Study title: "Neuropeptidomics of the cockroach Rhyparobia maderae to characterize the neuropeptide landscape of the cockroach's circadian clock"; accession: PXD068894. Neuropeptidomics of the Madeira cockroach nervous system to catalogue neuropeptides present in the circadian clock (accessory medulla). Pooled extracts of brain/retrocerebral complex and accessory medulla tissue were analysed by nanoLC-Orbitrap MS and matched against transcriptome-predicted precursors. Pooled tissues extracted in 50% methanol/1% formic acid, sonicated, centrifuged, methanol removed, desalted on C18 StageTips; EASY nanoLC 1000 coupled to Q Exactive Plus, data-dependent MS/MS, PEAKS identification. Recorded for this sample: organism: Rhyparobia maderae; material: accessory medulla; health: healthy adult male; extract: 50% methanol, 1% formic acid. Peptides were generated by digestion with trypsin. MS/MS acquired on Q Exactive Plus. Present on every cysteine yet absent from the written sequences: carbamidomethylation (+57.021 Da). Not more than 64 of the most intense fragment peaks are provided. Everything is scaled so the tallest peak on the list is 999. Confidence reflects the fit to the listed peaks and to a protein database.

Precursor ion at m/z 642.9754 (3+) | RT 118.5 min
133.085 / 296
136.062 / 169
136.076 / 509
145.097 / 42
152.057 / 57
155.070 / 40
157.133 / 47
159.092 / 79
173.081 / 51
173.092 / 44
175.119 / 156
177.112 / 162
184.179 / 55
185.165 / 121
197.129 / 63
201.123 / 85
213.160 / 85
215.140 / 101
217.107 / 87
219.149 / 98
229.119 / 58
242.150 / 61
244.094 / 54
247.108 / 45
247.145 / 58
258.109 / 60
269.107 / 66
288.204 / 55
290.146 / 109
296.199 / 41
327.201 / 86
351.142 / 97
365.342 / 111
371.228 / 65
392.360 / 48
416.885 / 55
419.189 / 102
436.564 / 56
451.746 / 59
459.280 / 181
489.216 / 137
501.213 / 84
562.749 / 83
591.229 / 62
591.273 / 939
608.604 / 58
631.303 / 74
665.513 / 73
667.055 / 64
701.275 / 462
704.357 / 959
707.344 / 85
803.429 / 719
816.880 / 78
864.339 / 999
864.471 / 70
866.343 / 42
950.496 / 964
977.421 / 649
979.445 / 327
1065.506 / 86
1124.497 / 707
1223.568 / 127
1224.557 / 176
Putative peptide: MHGDLM[+15.9949]YLFVITAEDR [probable]; M[+15.9949]HGDLMYLFVITAEDR [outside chance]
Too few site-determining ions to place the modification firmly.
PTMs: oxidation on M6
Error: +1.5 ppm
Explained intensity: 72%
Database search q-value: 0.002
Residues the ladder does not order: M1-H2, G3-M6, T12-A13
Fragment assignments for the first candidate:
* 175.119 = y(1)
* 290.146 = y(2)
* 419.189 = y(3)
* 591.273 = y(5)
* 704.357 = y(6)
* 803.429 = y(7)
* 950.496 = y(8)
* 269.107 = b(2)
* 701.275 = b(6)
* 351.142 = b(6)++
* 864.339 = b(7)
* 977.421 = b(8)
* 489.216 = b(8)++
* 1124.497 = b(9)
* 562.749 = b(9)++
* 1223.568 = b(10)
* 145.097 = int. TA-CO
* 173.092 = int. TA
* 185.165 = int. VI-CO
* 197.129 = int. IT-H2O
* 201.123 = int. DL-CO
* 213.160 = int. VI
* 215.140 = int. IT
* 219.149 = int. FV-CO
* 229.119 = int. DL
* 247.145 = int. FV
* 136.076 = Y immonium